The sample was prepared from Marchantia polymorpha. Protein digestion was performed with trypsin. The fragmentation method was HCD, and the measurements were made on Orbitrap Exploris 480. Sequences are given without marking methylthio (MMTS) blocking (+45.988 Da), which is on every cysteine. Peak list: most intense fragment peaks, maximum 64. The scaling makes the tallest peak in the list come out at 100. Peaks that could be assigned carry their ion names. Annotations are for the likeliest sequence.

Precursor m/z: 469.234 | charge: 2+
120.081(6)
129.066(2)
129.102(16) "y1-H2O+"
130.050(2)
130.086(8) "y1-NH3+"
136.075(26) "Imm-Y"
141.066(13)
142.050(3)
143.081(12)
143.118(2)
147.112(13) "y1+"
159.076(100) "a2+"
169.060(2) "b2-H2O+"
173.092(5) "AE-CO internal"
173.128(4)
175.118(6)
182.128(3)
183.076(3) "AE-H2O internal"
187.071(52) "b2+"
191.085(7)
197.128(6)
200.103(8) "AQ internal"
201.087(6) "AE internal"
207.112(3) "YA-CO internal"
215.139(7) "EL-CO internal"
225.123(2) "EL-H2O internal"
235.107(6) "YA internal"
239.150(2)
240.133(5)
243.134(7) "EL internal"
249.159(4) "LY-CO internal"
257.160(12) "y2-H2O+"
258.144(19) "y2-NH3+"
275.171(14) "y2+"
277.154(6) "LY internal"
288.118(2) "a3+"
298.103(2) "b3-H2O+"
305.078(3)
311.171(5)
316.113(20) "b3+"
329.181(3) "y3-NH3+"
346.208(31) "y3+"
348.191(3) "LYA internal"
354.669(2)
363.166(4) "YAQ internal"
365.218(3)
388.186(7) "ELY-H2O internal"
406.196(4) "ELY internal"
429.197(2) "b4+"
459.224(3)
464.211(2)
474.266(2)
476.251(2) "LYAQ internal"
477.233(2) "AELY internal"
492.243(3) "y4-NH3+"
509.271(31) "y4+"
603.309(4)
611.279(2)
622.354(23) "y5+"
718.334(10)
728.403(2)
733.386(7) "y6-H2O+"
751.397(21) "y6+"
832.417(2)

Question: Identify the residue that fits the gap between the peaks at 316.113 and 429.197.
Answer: Between the peaks lies a gap of 113.084, matching leucine or isoleucine (L/I), for which the residue mass is 113.084.

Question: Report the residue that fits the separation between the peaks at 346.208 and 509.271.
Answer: The peaks are 163.063 apart, matching tyrosine (Y) with residue mass 163.063.

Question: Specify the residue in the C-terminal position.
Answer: Lysine, K.

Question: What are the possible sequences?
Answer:
1. DAELYAQK | confident

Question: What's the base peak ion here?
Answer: m/z 159.076, ion a2+, the first 2 residues (DA), charge 1+, minus CO.